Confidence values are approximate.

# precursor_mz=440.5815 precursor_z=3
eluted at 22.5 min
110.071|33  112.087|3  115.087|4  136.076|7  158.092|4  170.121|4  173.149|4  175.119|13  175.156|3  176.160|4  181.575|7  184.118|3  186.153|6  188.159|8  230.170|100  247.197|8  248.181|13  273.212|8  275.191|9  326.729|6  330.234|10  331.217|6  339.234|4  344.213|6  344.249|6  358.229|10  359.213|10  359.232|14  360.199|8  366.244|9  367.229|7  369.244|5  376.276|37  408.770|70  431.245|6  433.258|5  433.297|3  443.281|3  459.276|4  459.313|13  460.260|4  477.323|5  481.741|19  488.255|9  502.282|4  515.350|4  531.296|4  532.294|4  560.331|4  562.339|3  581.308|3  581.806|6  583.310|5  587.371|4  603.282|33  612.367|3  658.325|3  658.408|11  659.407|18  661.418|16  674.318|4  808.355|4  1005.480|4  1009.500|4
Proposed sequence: [+229.1629]-EEDANRK[+229.1629]
Conf.: good, 95%
PTMs: a TMT 6/10/11-plex tag on the N-terminus and a TMT 6/10/11-plex tag on K7
Elemental formula: C49[13C]8H96N14[15N]2O19
Matched intensity: 34%
From protein: Cell adhesion molecule 2 (Cadm2, Q8BLQ9)
Position in protein: 174-180
Neutral mass: 1318.723 Da
Residues the ladder does not order: N5-R6
Peak identities: 376.276 is y_1 | 359.232 is y_4^2 | 359.213 is b_1 | 488.255 is b_2 | 603.282 is b_3 | 674.318 is b_4 | 515.350 is y_2-17 | 331.217 is a_1 | 460.260 is a_2 | 112.087 is imm R-17 | 230.170 is cleaved tag

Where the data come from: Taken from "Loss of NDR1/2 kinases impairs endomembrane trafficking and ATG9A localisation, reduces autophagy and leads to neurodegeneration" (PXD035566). The sample comes from Mus musculus. Hippocampus lysis, trypsin digestion, TMT 10-plex labelling, pooling, C18 cleanup, sequential TiO2/Fe-NTA phosphoenrichment (flow-through for total proteome), high-pH reversed-phase fractionation; DDA on Orbitrap Eclipse with HCD MS2 or SPS MS3. The sample: strain: C57BL/6J background; material: hippocampus; time: postnatal day 20; extract: total proteome (phospho-enrichment flow-through), high-pH reversed-phase fraction; tmt mix: 5 control and 5 Ndr1/2 double knockout hippocampi; fraction: high-pH fraction 4. Digestion: trypsin. MS instrument: Orbitrap Eclipse | fragmentation: HCD.